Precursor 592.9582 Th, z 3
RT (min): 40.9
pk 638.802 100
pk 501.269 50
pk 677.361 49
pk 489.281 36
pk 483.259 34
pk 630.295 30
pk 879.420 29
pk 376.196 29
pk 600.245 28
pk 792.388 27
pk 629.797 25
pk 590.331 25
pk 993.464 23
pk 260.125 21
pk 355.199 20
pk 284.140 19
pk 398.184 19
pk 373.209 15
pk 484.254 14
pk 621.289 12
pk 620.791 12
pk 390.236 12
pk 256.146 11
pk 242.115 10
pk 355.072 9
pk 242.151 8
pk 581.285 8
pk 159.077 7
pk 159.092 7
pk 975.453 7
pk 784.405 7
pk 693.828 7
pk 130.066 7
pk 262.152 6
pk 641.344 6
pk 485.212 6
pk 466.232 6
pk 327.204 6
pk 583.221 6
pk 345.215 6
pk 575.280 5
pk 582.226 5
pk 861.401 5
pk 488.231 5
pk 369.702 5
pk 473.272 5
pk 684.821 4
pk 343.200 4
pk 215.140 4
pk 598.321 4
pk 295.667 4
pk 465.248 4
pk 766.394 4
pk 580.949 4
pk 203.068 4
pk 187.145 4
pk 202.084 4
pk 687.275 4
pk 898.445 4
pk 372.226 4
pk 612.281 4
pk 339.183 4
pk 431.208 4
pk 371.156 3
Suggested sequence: TGTLQPWNSDSTLNSR
Confidence: high, 99%
Close rivals: n/a
Formula: C74H117N23O28
Theoretical neutral mass: 1775.8438 Da
Mass error: +5.0 ppm
Matched intensity: 83%
Cleavages seen: 13 of 15
Protein: Rac GTPase-activating protein 1 (RACGAP1, Q9H0H5)
Taxon: Homo sapiens
Stretches of unproven order: T1-G2, S15-R16
Fragment assignments: b2 159.077 | imm. W 159.092 | internal TL-CO 187.145 | internal NS 202.084 | internal SD 203.068 | internal TL 215.140 | b3-H2O 242.115 | internal LQ 242.151 | internal PW-CO 256.146 | b3 260.125 | y2 262.152 | internal PW 284.140 | y5^2 295.667 | y6^2 339.183 | internal TLQ 343.200 | a4 345.215 | b4-H2O 355.199 | b4 373.209 | y3 376.196 | internal PWN 398.184 | y8-H2O^2 431.208 | a5 473.272 | b5-H2O 483.259 | y9-H2O^2 488.231 | y4 489.281 | b5 501.269 | y5 590.331 | b6 598.321 | internal PWNSD 600.245 | y11-H2O^2 629.797 | y11-NH3^2 630.295 | y11^2 638.802 | y6 677.361 | internal PWNSDS 687.275 | y12-H2O^2 693.828 | b7-H2O 766.394 | b7 784.405 | y7 792.388 | y8 879.420 | b8 898.445 | y9-H2O 975.453 | y9 993.464

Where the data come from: The sample analysed here came from Homo sapiens. Proteins were digested with trypsin. Fragmentation | HCD.